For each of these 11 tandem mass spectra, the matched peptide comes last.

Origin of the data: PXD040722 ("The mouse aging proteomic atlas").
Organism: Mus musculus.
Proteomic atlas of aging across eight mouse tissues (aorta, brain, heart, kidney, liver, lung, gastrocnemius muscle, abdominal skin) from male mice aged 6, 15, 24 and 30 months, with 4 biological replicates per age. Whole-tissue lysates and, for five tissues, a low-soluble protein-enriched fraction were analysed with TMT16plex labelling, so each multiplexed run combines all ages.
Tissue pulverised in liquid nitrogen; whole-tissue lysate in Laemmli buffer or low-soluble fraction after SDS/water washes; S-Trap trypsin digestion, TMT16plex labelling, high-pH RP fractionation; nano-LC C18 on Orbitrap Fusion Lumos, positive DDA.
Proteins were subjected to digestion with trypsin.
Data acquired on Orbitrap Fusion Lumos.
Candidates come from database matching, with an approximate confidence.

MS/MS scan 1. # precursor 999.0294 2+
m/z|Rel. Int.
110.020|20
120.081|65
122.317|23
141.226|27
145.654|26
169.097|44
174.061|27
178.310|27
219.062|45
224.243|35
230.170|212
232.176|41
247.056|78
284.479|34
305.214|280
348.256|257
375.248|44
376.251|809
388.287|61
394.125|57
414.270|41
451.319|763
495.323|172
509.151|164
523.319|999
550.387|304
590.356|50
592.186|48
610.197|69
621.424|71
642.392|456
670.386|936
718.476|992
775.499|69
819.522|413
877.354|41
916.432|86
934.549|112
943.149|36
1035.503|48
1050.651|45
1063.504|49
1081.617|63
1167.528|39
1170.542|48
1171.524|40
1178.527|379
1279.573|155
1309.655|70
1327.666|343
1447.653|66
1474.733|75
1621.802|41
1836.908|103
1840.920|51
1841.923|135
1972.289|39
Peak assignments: 451.319 = y1 | 550.387 = y2 | 621.424 = y3 | 718.476 = y4 | 819.522 = y5 | 934.549 = y6 | 1081.617 = y7 | 1327.666 = y9 | 1474.733 = y10 | 1621.802 = y11 | 376.251 = b1 | 523.319 = b2 | 670.386 = b3 | 916.432 = b5 | 1063.504 = b6 | 1178.527 = b7 | 1279.573 = b8 | 1447.653 = b10 | 1309.655 = y9-H2O | 348.256 = a1 | 495.323 = a2 | 642.392 = a3 | 1035.503 = a6 | 169.097 = internal PA | 219.062 = internal PC[+45.9877]-CO | 247.056 = internal PC[+45.9877] | 394.125 = internal FPC[+45.9877] | 509.151 = internal PC[+45.9877]FD | 610.197 = internal PC[+45.9877]FDT | 120.081 = immonium F | 305.214 = whole tag
What it could be:
- [+304.2071]-AFFPC[+45.9877]FDTPAVK[+304.2071] (90%)

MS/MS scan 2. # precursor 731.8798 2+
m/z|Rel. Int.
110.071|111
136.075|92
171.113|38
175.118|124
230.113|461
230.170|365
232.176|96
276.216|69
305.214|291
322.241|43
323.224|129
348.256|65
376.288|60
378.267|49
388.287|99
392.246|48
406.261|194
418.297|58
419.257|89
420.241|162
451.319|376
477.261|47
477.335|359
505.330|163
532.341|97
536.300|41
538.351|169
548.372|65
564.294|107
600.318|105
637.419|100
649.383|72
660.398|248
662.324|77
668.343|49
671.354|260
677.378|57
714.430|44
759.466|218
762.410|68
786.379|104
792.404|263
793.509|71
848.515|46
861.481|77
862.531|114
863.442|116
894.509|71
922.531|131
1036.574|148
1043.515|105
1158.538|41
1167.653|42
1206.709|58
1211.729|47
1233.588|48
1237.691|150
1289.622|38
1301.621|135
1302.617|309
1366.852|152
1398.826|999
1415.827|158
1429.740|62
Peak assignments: 451.319 = y1 | 600.318 = y2 | 671.354 = y3 | 786.379 = y4 | 1043.515 = y7 | 420.241 = b1 | 477.261 = b2 | 564.294 = b3 | 677.378 = b4 | 792.404 = b5 | 863.442 = b6 | 392.246 = a1 | 536.300 = a3 | 649.383 = a4 | 305.214 = whole tag
What it could be:
- [+304.2071]-DGSIDAC[+45.9877]K[+304.2071] (90%)

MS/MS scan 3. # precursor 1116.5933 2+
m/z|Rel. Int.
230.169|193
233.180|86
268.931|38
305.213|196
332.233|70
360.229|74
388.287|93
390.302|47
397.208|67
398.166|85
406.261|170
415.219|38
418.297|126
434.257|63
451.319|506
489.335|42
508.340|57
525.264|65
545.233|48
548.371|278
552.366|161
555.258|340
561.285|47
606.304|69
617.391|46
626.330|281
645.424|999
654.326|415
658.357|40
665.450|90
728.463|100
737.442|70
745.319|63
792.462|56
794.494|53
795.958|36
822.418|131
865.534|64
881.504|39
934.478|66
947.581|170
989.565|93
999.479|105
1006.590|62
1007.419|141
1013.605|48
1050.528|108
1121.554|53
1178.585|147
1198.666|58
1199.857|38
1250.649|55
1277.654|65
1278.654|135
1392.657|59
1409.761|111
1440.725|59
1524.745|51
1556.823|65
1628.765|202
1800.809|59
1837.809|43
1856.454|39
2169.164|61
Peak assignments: 451.319 = y1 | 548.371 = y2 | 645.424 = y3 | 792.462 = y4 | 406.261 = b1 | 555.258 = b2 | 654.326 = b3 | 822.418 = b5 | 1050.528 = b7 | 1121.554 = b8 | 1178.585 = b9 | 1277.654 = b10 | 1440.725 = b11 | 728.463 = y4-CH4SO | 626.330 = a3 | 397.208 = internal PALD | 525.264 = internal PALDAG | 305.213 = whole tag
What it could be:
- [+304.2071]-TC[+45.9877]VPALDAGVYM[+15.9949]PPK[+304.2071] (90%)

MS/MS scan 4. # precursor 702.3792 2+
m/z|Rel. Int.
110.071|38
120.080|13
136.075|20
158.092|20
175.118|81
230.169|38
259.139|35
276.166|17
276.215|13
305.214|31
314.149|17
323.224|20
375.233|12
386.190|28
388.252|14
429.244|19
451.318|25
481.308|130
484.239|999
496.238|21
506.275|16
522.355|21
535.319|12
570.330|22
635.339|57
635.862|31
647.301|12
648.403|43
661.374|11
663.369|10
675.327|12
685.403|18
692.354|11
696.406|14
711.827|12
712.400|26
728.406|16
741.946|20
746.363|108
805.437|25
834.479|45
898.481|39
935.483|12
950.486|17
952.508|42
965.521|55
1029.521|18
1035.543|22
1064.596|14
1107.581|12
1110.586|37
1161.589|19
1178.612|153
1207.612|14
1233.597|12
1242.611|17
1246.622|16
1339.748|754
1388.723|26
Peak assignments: 175.118 = y1 | 276.166 = y2 | 375.233 = y3 | 506.275 = y4 | 692.354 = y5 | 805.437 = y6 | 952.508 = y7 | 712.400 = b3 | 898.481 = b4 | 1029.521 = b5 | 158.092 = y1-NH3 | 259.139 = y2-NH3 | 675.327 = y5-NH3 | 935.483 = y7-NH3 | 535.319 = b2-CH4SO | 648.403 = b3-CH4SO | 834.479 = b4-CH4SO | 965.521 = b5-CH4SO | 1064.596 = b6-CH4SO | 1110.586 = b6-H2O | 120.080 = immonium F | 305.214 = whole tag
What it could be:
- (+304.21)-M(+15.99)FLWMVTR (90%)
Matched intensity: 18%; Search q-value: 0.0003; Stretches of unproven order: none

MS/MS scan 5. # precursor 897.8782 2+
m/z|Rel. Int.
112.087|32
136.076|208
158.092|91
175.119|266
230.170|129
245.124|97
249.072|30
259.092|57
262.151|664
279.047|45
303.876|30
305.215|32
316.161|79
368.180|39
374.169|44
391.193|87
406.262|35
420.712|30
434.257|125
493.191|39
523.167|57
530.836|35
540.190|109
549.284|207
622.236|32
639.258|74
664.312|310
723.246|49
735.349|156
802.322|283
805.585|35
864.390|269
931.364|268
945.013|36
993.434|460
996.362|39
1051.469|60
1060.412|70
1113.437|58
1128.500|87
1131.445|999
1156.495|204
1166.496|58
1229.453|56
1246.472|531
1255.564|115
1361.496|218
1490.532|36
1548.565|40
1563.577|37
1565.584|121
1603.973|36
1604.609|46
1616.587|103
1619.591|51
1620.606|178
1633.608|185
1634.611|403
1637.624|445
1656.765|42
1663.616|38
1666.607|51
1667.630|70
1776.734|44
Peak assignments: 175.119 = y1 | 262.151 = y2 | 391.193 = y3 | 540.190 = y4 | 639.258 = y5 | 802.322 = y6 | 931.364 = y7 | 1060.412 = y8 | 1131.445 = y9 | 1246.472 = y10 | 1361.496 = y11 | 434.257 = b1 | 549.284 = b2 | 664.312 = b3 | 735.349 = b4 | 864.390 = b5 | 993.434 = b6 | 1156.495 = b7 | 1255.564 = b8 | 158.092 = y1-NH3 | 245.124 = y2-NH3 | 374.169 = y3-NH3 | 523.167 = y4-NH3 | 622.236 = y5-NH3 | 1113.437 = y9-H2O | 1229.453 = y10-NH3 | 406.262 = a1 | 1128.500 = a7 | 249.072 = internal VC[+45.9877] | 259.092 = internal EE | 279.047 = internal C[+45.9877]E | 493.191 = internal AEEY | 112.087 = immonium R-NH3 | 136.076 = immonium Y | 305.215 = whole tag
What it could be:
- [+304.2071]-EDDAEEYVC[+45.9877]ESR (90%)

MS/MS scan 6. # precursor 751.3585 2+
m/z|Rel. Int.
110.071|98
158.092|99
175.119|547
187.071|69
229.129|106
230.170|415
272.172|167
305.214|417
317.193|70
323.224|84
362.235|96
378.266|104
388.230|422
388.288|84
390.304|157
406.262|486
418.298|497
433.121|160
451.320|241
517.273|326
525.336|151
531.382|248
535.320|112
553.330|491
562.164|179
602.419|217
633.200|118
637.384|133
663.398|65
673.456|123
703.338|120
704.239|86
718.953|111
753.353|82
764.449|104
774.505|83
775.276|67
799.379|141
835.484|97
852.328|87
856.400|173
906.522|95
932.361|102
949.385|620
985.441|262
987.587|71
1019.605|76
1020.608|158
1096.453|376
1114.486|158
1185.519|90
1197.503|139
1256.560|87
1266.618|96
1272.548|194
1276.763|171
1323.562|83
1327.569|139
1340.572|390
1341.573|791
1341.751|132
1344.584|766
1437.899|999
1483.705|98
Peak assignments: 175.119 = y1 | 317.193 = y3 | 388.230 = y4 | 517.273 = y5 | 703.338 = y7 | 852.328 = y8 | 949.385 = y9 | 1096.453 = y10 | 406.262 = b1 | 553.330 = b2 | 799.379 = b4 | 856.400 = b5 | 985.441 = b6 | 1114.486 = b7 | 1185.519 = b8 | 1256.560 = b9 | 158.092 = y1-NH3 | 229.129 = y2-NH3 | 932.361 = y9-NH3 | 535.320 = b2-H2O | 378.266 = a1 | 525.336 = a2 | 433.121 = internal PC[+45.9877]GE | 562.164 = internal PC[+45.9877]GEE | 633.200 = internal PC[+45.9877]GEEA | 305.214 = whole tag
What it could be:
- [+304.2071]-TFPC[+45.9877]GEEAAAR (90%)

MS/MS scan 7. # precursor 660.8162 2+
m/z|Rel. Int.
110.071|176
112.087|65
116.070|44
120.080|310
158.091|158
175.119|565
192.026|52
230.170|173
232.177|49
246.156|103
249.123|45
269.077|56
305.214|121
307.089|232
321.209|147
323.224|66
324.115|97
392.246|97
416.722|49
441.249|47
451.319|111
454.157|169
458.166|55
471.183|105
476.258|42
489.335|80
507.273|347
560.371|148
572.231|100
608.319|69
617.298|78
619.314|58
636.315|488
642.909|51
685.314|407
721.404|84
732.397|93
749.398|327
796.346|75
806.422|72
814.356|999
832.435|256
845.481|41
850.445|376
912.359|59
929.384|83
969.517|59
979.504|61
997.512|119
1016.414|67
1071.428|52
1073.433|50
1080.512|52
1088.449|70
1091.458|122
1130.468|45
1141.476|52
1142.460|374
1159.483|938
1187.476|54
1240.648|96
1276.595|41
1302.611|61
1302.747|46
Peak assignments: 175.119 = y1 | 324.115 = y2 | 471.183 = y3 | 572.231 = y4 | 685.314 = y5 | 814.356 = y6 | 929.384 = y7 | 392.246 = b1 | 507.273 = b2 | 636.315 = b3 | 749.398 = b4 | 850.445 = b5 | 997.512 = b6 | 158.091 = y1-NH3 | 307.089 = y2-NH3 | 454.157 = y3-NH3 | 796.346 = y6-H2O | 912.359 = y7-NH3 | 832.435 = b5-H2O | 979.504 = b6-H2O | 608.319 = a3 | 721.404 = a4 | 969.517 = a6 | 249.123 = internal TF | 112.087 = immonium R-NH3 | 120.080 = immonium F | 305.214 = whole tag
What it could be:
- [+304.2071]-SDELTFC[+45.9877]R (90%)

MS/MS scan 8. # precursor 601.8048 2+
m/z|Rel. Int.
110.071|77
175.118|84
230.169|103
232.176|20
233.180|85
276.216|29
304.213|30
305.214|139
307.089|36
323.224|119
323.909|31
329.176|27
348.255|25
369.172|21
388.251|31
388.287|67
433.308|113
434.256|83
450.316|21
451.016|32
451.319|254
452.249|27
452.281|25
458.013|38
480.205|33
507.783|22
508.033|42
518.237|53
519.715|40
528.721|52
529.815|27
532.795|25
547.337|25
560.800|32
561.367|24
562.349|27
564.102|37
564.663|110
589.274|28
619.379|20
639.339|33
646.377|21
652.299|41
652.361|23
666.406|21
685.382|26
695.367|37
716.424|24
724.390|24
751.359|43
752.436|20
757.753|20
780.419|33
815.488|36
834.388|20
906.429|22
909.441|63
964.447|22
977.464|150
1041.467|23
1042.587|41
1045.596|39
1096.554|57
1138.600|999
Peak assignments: 175.118 = y1 | 480.205 = y4 | 751.359 = y7 | 452.249 = b1 | 780.419 = b5 | 307.089 = y2-NH3 | 716.424 = b5-CH4SO | 815.488 = b6-CH4SO | 305.214 = whole tag
What it could be:
- [+304.2071]-M[+15.9949]VATGVC[+45.9877]R (90%)

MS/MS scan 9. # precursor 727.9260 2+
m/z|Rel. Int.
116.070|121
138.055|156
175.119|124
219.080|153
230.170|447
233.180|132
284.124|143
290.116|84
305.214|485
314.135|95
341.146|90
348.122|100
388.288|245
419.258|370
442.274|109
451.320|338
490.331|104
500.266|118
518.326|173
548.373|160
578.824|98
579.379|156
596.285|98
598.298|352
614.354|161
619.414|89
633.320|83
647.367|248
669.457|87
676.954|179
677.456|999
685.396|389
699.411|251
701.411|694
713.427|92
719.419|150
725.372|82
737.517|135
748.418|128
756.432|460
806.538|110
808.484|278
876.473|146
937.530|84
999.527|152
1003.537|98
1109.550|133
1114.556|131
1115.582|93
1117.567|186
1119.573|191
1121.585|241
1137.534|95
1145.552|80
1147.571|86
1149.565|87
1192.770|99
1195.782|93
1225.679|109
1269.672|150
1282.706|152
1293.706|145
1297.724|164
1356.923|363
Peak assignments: 451.320 = y1 | 579.379 = y2 | 808.484 = y4 | 937.530 = y5 | 419.258 = b1 | 518.326 = b2 | 647.367 = b3 | 748.418 = b4 | 876.473 = b5 | 490.331 = a2 | 719.419 = precursor-NH3²⁺ | 305.214 = whole tag
What it could be:
- (+304.21)-NVETQQK(+304.21) (99%)
Matched intensity: 22%; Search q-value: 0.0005; Stretches of unproven order: none

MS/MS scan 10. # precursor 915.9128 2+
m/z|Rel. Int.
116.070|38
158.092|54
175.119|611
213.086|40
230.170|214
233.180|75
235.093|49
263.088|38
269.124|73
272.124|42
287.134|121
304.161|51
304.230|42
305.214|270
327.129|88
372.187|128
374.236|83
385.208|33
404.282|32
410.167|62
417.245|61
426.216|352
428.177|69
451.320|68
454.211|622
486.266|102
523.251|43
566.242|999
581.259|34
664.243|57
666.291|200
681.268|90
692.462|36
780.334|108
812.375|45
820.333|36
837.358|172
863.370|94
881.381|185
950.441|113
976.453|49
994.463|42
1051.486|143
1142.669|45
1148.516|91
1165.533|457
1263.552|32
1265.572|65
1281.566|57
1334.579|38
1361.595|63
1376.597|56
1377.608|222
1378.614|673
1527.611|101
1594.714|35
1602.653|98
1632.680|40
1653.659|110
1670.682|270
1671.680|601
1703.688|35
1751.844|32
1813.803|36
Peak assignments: 175.119 = y1 | 304.161 = y2 | 417.245 = y3 | 566.242 = y4 | 681.268 = y5 | 837.358 = y7 | 950.441 = y8 | 1165.533 = y10 | 1377.608 = y12 | 454.211 = b1 | 666.291 = b3 | 780.334 = b4 | 881.381 = b5 | 994.463 = b6 | 1051.486 = b7 | 1265.572 = b9 | 158.092 = y1-NH3 | 287.134 = y2-NH3 | 664.243 = y5-NH3 | 820.333 = y7-NH3 | 1148.516 = y10-NH3 | 863.370 = b5-H2O | 976.453 = b6-H2O | 426.216 = a1 | 213.086 = internal PD | 235.093 = internal C[+45.9877]I-CO | 263.088 = internal C[+45.9877]I | 272.124 = internal GVD | 327.129 = internal PDN | 385.208 = internal LGVD | 428.177 = internal PDNT | 305.214 = whole tag
What it could be:
- [+304.2071]-C[+45.9877]PDNTLGVDC[+45.9877]IER (90%)

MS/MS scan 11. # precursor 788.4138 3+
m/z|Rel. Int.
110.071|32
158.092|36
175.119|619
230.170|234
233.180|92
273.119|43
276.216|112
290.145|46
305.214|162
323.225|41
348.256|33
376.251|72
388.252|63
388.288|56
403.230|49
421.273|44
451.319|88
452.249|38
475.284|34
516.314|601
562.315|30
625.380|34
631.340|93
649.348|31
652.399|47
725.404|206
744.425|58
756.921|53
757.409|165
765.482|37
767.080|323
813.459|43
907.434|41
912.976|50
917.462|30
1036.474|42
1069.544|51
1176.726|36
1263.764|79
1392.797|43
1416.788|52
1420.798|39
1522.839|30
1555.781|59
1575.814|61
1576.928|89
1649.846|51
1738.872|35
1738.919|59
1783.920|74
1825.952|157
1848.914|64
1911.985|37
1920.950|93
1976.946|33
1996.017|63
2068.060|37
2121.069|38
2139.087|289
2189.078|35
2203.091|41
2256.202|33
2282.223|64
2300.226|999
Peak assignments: 175.119 = y1 | 290.145 = y2 | 403.230 = y3 | 516.314 = y4 | 631.340 = y5 | 744.425 = y6 | 1176.726 = y7 | 1263.764 = y8 | 1392.797 = y9 | 912.976 = y13²⁺ | 1911.985 = y14 | 452.249 = b1 | 158.092 = y1-NH3 | 273.119 = y2-NH3 | 475.284 = b2-CH4SO | 562.315 = b3-CH4SO | 649.348 = b4-CH4SO | 907.434 = b6-CH4SO | 1036.474 = b7-CH4SO | 1783.920 = b11-CH4SO | 767.080 = precursor-CH4SO³⁺ | 305.214 = whole tag
What it could be:
- (+304.21)-M(+15.99)SSSEEESK(+304.21)IDLLDR (99%)
Matched intensity: 39%; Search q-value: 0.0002; Stretches of unproven order: S3-E6